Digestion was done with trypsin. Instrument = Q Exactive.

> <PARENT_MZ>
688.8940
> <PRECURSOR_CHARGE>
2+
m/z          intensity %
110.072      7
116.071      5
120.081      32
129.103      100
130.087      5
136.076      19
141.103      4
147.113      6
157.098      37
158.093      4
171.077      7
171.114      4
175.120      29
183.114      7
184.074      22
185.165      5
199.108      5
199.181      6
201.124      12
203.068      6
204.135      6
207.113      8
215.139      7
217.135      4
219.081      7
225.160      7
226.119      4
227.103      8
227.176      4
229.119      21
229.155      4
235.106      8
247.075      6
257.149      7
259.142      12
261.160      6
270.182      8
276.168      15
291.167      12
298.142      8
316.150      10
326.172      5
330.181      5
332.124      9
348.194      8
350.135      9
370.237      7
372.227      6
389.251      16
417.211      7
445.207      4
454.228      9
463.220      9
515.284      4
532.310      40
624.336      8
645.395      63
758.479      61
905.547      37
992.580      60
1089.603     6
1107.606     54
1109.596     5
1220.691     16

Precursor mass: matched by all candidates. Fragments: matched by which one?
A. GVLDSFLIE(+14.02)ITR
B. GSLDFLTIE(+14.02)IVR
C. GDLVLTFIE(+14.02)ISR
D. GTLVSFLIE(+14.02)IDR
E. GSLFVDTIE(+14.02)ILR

Final answer: A, GVLDSFLIE(+14.02)ITR. Matched ions (b and y): 12 for A, 1 for B, 2 for C, 1 for D and 3 for E.

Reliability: probable, 90%
Peak identities:
120.081,imm(F)
129.103,a2
157.098,b2
158.093,y1-NH3
175.120,y1
199.181,int LI-CO
201.124,int LD-CO
203.068,int DS
207.113,int SF-CO
215.139,int IT
227.176,int LI
229.119,int LD
229.155,int IE(+14.02)-CO
235.106,int SF
257.149,int IE(+14.02)
259.142,y2-NH3
261.160,int FL
270.182,b3
276.168,y2
298.142,int LDS-H2O
316.150,int LDS
330.181,int SFL-H2O
332.124,int DSF-H2O
348.194,int SFL
350.135,int DSF
370.237,int LIE(+14.02)
372.227,y3-NH3
389.251,y3
454.228,b5-H2O
463.220,int LDSF
515.284,y4-NH3
532.310,y4
645.395,y5
758.479,y6
905.547,y7
992.580,y8
1089.603,y9-H2O
1107.606,y9
1220.691,y10